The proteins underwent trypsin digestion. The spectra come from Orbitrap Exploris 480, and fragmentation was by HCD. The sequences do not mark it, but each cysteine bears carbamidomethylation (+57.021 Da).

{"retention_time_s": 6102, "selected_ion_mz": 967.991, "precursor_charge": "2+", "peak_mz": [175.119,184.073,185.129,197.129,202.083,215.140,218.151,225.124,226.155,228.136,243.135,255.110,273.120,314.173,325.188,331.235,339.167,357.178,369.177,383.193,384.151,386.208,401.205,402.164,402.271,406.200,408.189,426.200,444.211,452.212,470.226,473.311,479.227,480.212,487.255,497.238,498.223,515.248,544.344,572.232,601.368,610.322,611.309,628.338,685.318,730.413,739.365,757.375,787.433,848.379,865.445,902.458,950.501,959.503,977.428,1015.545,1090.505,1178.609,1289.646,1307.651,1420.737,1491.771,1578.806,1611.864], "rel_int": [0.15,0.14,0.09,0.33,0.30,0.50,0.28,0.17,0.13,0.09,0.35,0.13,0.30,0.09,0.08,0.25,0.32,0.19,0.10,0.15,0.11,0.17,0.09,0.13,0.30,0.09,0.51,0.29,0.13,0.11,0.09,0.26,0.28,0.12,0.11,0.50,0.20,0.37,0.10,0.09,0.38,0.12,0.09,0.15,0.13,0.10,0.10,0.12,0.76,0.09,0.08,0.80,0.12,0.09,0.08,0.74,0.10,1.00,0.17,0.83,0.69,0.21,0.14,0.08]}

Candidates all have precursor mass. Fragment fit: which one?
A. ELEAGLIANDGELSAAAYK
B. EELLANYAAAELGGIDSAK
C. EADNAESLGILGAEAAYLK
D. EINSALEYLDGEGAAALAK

EINSALEYLDGEGAAALAK, option D.

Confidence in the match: almost certain
Assigned peaks: 218.15: y2 +AK; 331.24: y3 +L; 402.27: y4 +A; 473.31: y5 +A; 544.34: y6 +A; 601.37: y7 +G; 730.41: y8 +E; 787.43: y9 +G; 902.46: y10 +D; 1015.55: y11 +L; 1178.61: y12 +Y; 1307.65: y13 +E; 1420.74: y14 +L; 1491.77: y15 +A; 1578.81: y16 +S; 243.14: b2 +EI; 357.18: b3 +N; 444.21: b4 +S; 515.25: b5 +A; 628.34: b6 +L; 757.38: b7 +E; 1289.65: y13-H2O; 225.12: b2-H2O; 339.17: b3-H2O; 426.20: b4-H2O; 497.24: b5-H2O; 498.22: b5-NH3; 610.32: b6-H2O; 611.31: b6-NH3; 739.37: b7-H2O; 215.14: a2; 487.26: a5; 184.07: int. NS-H2O; 185.13: int. AL; 202.08: int. NS; 228.14: int. IN; 255.11: int. NSA-H2O; 273.12: int. NSA; 314.17: int. ALE; 386.21: int. INSA; 401.21: int. SALE; 406.20: int. LEY